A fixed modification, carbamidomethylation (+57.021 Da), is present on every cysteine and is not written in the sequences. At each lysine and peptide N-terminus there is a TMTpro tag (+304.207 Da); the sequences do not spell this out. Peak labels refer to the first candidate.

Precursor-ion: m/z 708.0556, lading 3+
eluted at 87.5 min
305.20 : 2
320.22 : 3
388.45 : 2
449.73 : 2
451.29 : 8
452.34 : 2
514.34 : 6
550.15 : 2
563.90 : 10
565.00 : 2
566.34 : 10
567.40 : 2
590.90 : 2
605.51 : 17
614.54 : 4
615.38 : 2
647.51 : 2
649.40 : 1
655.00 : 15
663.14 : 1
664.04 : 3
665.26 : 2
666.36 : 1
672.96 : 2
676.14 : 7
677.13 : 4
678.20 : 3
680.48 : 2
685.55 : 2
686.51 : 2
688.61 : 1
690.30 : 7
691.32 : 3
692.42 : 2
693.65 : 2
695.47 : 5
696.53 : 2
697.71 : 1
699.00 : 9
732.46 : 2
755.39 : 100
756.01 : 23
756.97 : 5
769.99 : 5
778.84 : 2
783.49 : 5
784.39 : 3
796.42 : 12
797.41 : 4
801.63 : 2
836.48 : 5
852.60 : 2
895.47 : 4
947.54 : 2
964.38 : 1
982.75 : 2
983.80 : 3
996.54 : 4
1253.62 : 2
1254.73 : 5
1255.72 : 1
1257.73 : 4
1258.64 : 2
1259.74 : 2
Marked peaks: [(451.29, "y1"), (566.34, "y2"), (695.47, "y3"), (796.42, "y4"), (895.47, "y5"), (996.54, "y6"), (783.49, "b4"), (563.90, "b7^2"), (614.54, "b8^2"), (664.04, "b9^2"), (778.84, "b11^2"), (836.48, "b12^2"), (605.51, "b8-H2O^2"), (655.00, "b9-H2O^2"), (769.99, "b11-H2O^2"), (755.39, "a4"), (452.34, "y1 isotope"), (567.40, "y2 isotope"), (696.53, "y3 isotope"), (784.39, "b4 isotope"), (797.41, "y4 isotope")]
Suggested sequence: ILHDDEVTVTEDK
Assignment confidence: firm
Alternative assignments: -
Modifications: only the fixed ones; Theoretical neutral mass: 2121.1451 Da; Precursor error: -0.0 ppm; Share of listed intensity explained: 62%; Organism: Homo sapiens; Measured neutral mass: 2121.145 Da; Peptide ends: one end was not made by the enzyme; Residues the ladder does not order: I1-D4, D5-V7

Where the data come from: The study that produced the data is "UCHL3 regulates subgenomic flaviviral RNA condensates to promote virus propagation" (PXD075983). The sample was obtained from Homo sapiens. The study asks which host proteins associate with Zika virus subgenomic flaviviral RNA (sfRNA) during infection. HEK293 cells expressing a BoxB-tagged sfRNA or a control RNA motif together with the BASU biotin ligase were infected with Zika virus or mock-infected, and biotinylated proteins were captured on streptavidin and quantified by isobaric-labelled LC-MS/MS. Experimental condition: strain: HEK293; material: streptavidin pulldown of cell lysate; extract: biotinylated proteins (BASU proximity labelling, streptavidin enrichment); mixed conditions: ZIKV sfRNA-BoxB or control RNA motif, Zika virus or mock infection. The proteins had been digested by trypsin. Mass spectrometer Q Exactive HF, fragmentation CID. Fragment tolerance: 0.5 m/z.